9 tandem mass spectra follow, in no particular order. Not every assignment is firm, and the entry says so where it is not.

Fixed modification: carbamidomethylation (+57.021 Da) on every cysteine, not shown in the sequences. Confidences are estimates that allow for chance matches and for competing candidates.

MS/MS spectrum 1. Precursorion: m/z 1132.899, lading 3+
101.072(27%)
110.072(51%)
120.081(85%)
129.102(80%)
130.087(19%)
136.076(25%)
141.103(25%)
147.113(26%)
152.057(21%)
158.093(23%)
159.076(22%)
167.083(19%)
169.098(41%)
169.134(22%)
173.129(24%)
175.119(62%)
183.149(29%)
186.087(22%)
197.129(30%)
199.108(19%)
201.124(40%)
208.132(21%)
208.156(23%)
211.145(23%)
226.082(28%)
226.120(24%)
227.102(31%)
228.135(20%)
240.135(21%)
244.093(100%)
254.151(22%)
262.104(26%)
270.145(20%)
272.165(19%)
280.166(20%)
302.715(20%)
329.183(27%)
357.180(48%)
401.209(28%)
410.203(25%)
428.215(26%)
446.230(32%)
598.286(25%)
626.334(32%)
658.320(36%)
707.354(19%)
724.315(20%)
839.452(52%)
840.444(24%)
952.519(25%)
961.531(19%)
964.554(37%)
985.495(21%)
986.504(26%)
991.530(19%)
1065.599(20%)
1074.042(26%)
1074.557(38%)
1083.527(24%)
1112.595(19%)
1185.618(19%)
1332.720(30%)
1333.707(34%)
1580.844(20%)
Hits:
* SSSLASTAGGTTDIQGLGLASSAAQIIGRPQS[Phospho]QGK picked at isotope +1 [fairly high]
Calculated mass: 3394.6730 Da | Bond coverage: 5 of 34 | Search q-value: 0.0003 | Neutral mass: 3395.675 Da (M+1 peak) | Residues whose order the peaks leave open: L4-A5, S6-I14, Q15-R29, P30-G34
Ions assigned:
147.113 → y(1)
724.315 → y(6)
1074.042 → y(21)++
262.104 → b(3)
446.230 → b(5)
129.102 → y(1)-H2O
130.087 → y(1)-NH3
401.209 → y(4)-H3PO4
626.334 → y(6)-H3PO4
839.452 → y(8)-H3PO4
952.519 → y(9)-H3PO4
1065.599 → y(10)-H3PO4
1580.844 → y(16)-H3PO4
1332.720 → y(28)-H3PO4++
244.093 → b(3)-H2O
357.180 → b(4)-H2O
428.215 → b(5)-H2O
186.087 → internal-AGG
228.135 → internal-GLG
329.183 → internal-GLAS
101.072 → imm(Q)

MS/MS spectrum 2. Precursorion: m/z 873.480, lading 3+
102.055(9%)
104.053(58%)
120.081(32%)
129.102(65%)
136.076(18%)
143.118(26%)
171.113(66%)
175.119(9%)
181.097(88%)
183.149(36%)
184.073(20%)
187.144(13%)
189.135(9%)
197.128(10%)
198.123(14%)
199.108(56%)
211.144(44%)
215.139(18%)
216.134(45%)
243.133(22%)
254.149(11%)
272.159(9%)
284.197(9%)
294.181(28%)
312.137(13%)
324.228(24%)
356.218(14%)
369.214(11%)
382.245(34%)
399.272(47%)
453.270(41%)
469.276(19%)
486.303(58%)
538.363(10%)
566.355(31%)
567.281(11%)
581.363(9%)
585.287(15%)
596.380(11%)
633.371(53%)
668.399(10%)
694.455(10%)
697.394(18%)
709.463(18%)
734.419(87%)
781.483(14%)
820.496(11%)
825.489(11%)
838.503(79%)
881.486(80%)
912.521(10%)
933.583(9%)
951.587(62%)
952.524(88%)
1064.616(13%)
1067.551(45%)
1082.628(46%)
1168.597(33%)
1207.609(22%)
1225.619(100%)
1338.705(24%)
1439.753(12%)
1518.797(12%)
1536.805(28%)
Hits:
* GLSKPLLELMPTLGTDAFTFSPIR[Methyl] [fairly high]
Calculated mass: 2617.4189 Da | Bond coverage: 18 of 23 | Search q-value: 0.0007 | Neutral mass: 2617.418 Da | Residues whose order the peaks leave open: G1-L2, S3-L6, P22-I23
Ions assigned:
189.135 → y(1)
399.272 → y(3)
486.303 → y(4)
633.371 → y(5)
734.419 → y(6)
881.486 → y(7)
952.524 → y(8)
1067.551 → y(9)
1168.597 → y(10)
1225.619 → y(11)
1338.705 → y(12)
1439.753 → y(13)
1536.805 → y(14)
171.113 → b(2)
596.380 → b(6)
709.463 → b(7)
838.503 → b(8)
951.587 → b(9)
1082.628 → b(10)
382.245 → y(3)-NH3
469.276 → y(4)-NH3
1207.609 → y(11)-H2O
1518.797 → y(14)-H2O
369.214 → b(4)-NH3
820.496 → b(8)-H2O
933.583 → b(9)-H2O
1064.616 → b(10)-H2O
143.118 → a(2)
181.097 → internal-PT-H2O
183.149 → internal-PL-CO
187.144 → internal-TL-CO
197.128 → internal-TL-H2O
198.123 → internal-SK-H2O
199.108 → internal-PT
211.144 → internal-PL
215.139 → internal-TL
216.134 → internal-SK
243.133 → internal-LE
254.149 → internal-TLG-H2O
272.159 → internal-TLG
324.228 → internal-PLL
356.218 → internal-LLE
453.270 → internal-PLLE
566.355 → internal-PLLEL
585.287 → internal-PTLGTD
697.394 → internal-PLLELM
102.055 → imm(E)
104.053 → imm(M)
120.081 → imm(F)

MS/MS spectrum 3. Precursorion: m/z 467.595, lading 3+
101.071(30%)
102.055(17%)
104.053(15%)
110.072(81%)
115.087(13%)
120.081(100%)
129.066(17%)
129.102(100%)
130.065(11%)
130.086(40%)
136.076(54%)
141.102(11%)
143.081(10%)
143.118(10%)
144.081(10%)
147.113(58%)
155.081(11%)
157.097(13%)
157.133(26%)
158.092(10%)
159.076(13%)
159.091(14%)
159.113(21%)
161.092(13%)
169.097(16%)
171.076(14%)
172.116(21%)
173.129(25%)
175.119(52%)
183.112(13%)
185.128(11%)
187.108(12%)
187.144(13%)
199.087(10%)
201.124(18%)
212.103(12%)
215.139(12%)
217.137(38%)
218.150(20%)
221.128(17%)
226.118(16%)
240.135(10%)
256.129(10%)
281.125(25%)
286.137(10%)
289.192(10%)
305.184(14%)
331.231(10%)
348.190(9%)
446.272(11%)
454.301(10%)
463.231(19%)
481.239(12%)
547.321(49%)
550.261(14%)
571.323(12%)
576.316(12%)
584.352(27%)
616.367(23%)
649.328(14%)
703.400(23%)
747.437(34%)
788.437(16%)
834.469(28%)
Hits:
* HE[Methyl]LSIAPQLNHK [very low]
* QNPRAAFGLIDAK [very low]
The evidence is split between these peptides.
Neutral mass: 1399.763 Da
Ions assigned for the leading candidate:
147.113 → y(1)
281.125 → b(2)
481.239 → b(4)
129.102 → y(1)-H2O
130.086 → y(1)-NH3
463.231 → b(4)-H2O
576.316 → b(5)-H2O
101.071 → imm(Q)
110.072 → imm(H)

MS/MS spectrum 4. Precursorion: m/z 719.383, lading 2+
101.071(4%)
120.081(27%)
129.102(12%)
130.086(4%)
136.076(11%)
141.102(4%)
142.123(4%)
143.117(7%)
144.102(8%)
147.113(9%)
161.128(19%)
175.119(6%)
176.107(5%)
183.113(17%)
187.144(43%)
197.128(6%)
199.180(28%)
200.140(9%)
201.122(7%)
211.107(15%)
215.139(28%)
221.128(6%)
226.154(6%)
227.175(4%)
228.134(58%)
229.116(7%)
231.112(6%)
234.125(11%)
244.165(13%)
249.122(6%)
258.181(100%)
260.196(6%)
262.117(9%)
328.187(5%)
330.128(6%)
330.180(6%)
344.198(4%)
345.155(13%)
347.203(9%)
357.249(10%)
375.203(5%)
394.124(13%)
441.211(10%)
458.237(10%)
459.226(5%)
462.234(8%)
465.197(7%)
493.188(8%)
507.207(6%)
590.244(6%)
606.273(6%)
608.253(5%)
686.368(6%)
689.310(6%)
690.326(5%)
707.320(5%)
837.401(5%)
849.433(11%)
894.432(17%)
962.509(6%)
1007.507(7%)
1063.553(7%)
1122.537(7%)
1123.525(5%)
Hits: none found
Neutral mass: 1436.751 Da

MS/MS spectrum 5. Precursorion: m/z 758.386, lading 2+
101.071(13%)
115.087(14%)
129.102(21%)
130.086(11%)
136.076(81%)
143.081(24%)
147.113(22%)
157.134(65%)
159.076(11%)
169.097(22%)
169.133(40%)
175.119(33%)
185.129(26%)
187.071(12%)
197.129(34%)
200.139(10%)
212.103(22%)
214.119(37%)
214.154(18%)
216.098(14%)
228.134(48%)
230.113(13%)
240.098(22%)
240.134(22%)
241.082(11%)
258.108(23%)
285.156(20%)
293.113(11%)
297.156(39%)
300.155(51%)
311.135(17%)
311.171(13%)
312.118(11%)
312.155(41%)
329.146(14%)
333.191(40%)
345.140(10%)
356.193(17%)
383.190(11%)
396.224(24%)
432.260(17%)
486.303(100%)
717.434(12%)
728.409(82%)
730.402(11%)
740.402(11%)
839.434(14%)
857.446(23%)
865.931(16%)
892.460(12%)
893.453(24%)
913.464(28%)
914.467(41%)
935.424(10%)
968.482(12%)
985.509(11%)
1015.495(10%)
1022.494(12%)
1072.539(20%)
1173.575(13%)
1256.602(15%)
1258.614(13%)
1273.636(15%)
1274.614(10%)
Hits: unassigned
Neutral mass: 1514.757 Da

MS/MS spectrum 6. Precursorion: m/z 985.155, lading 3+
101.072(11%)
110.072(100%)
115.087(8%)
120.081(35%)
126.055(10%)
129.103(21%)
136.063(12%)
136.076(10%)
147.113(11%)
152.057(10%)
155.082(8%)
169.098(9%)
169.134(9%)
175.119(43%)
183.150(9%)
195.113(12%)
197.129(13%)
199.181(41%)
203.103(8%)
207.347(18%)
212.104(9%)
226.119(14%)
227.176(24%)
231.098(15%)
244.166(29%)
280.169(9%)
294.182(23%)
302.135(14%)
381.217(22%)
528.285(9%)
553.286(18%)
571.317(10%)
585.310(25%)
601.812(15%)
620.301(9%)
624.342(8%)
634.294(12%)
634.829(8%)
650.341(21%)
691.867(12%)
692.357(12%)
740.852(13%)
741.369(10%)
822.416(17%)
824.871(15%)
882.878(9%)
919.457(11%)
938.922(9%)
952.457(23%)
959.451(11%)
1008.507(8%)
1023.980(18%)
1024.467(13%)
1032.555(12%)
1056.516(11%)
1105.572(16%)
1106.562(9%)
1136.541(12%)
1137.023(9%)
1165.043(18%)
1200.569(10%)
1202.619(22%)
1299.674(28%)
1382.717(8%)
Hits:
* ATPPVSFGPAS[Phospho]PLHVNPPPPSTDNIHPK picked at isotope +2 [low]
* AT[Phospho]PPVSFGPASPLHVNPPPPSTDNIHPK picked at isotope +2 [very low]
* ATPPVS[Phospho]FGPASPLHVNPPPPSTDNIHPK picked at isotope +2 [very low]
The doubt is over which residue is modified.
Neutral mass: 2952.443 Da (M+2 peak)
Ions assigned for the leading candidate:
147.113 → y(1)
244.166 → y(2)
1008.507 → y(9)
1105.572 → y(10)
553.286 → y(10)++
1202.619 → y(11)
601.812 → y(11)++
1299.674 → y(12)
650.341 → y(12)++
129.103 → y(1)-H2O
155.082 → b(2)-H2O
226.119 → internal-GPA
294.182 → internal-PPV
381.217 → internal-PPVS
528.285 → internal-PPVSF
110.072 → imm(H)
120.081 → imm(F)

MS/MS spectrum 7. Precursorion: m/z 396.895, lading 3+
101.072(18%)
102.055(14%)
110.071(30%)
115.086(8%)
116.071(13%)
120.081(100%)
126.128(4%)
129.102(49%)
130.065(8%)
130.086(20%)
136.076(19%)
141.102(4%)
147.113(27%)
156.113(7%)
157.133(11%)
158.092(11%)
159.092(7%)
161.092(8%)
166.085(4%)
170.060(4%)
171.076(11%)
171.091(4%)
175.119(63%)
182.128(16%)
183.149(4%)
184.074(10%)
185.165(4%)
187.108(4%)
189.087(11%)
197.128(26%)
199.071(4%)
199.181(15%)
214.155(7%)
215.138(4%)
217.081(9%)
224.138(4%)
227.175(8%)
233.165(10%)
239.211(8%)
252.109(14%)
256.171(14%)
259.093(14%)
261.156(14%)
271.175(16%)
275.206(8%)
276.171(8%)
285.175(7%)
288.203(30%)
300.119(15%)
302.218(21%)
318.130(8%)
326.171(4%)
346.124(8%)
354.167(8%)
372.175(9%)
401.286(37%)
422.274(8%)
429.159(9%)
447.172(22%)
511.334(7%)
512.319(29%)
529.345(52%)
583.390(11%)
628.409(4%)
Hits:
* TSEELVQIIR picked at isotope +1 [high]
Calculated mass: 1186.6558 Da | Bond coverage: 8 of 9 | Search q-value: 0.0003 | Neutral mass: 1187.663 Da (M+1 peak) | Residues whose order the peaks leave open: T1-S2
Ions assigned:
175.119 → y(1)
288.203 → y(2)
401.286 → y(3)
529.345 → y(4)
628.409 → y(5)
189.087 → b(2)
318.130 → b(3)
447.172 → b(4)
158.092 → y(1)-NH3
271.175 → y(2)-NH3
511.334 → y(4)-H2O
512.319 → y(4)-NH3
171.076 → b(2)-H2O
300.119 → b(3)-H2O
429.159 → b(4)-H2O
161.092 → a(2)
346.124 → internal-SEE
354.167 → internal-EEL-H2O
372.175 → internal-EEL
101.072 → imm(Q)
102.055 → imm(E)

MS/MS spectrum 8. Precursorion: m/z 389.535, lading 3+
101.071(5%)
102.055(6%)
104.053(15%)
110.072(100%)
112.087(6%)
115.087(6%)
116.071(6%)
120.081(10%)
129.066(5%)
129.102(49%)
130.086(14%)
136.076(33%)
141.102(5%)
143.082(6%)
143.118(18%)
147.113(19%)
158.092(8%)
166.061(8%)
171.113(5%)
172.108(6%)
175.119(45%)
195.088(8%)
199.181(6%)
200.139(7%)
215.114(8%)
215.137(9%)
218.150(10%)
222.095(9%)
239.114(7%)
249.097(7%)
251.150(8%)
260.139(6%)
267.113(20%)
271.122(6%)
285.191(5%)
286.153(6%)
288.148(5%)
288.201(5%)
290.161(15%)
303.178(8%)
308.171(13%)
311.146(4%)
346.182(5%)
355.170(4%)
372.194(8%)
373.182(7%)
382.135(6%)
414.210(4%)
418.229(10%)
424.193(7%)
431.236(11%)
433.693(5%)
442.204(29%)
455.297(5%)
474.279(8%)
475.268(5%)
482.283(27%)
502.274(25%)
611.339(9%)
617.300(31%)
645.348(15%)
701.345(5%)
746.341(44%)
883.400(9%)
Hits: no peptide assigned
Neutral mass: 1165.583 Da

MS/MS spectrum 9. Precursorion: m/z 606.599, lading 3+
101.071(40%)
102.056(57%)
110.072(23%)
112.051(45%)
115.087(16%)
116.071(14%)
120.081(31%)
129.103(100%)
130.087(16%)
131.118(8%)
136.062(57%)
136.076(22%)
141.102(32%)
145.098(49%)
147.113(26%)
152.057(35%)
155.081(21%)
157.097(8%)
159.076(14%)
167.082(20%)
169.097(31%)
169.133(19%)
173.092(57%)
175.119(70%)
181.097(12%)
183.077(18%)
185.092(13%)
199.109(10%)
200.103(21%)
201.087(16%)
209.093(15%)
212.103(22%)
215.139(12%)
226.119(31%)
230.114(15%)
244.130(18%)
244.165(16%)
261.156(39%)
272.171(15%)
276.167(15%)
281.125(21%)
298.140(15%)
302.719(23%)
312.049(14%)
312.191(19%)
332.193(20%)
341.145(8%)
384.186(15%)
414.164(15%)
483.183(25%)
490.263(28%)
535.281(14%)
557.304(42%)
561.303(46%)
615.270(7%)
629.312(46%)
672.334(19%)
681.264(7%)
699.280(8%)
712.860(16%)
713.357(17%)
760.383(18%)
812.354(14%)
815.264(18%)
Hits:
* FSS[Phospho]PNSDLEAQASAANK picked at isotope +1 [medium]
* FS[Phospho]SPNSDLEAQASAANK picked at isotope +1 [very low]
* FSSPNS[Phospho]DLEAQASAANK picked at isotope +1 [very low]
The doubt is over which residue is modified.
Neutral mass: 1816.775 Da (M+1 peak)
Ions assigned for the leading candidate:
147.113 → y(1)
261.156 → y(2)
332.193 → y(3)
490.263 → y(5)
561.303 → y(6)
815.264 → b(7)
129.103 → y(1)-H2O
130.087 → y(1)-NH3
244.130 → y(2)-NH3
672.334 → y(7)-NH3
101.071 → imm(Q)
102.056 → imm(E)
120.081 → imm(F)

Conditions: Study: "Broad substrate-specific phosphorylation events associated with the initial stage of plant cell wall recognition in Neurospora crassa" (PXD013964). Taxon: Neurospora crassa. Digestion of the proteins employed trypsin. Acquisition was done on Q Exactive.